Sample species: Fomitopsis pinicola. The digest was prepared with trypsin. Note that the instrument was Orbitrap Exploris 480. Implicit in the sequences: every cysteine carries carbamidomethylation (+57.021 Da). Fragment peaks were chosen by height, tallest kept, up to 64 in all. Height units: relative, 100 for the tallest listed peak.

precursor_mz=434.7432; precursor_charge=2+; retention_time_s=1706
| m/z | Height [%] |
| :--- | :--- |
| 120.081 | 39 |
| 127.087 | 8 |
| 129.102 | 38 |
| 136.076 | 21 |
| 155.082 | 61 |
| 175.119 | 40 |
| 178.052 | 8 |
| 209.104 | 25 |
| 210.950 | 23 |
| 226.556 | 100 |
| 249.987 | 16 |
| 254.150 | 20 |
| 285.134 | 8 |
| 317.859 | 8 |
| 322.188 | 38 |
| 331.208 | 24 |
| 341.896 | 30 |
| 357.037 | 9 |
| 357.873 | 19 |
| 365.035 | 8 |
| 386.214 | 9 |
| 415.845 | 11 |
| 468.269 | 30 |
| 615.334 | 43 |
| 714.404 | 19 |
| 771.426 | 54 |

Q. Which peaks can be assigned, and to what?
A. 175.119 = y1 +R, 331.208 = y3 +GV, 468.269 = y4 +H, 615.334 = y5 +F, 714.404 = y6 +V, 771.426 = y7 +G, 386.214 = y7^2, 155.082 = b2 +PG, 254.150 = b3 +V, 127.087 = a2, 285.134 = int(FH), 120.081 = immonium F

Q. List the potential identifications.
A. PGVFHGVR (0.99)

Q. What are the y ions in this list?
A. y1, y3, y4, y5, y6 and y7.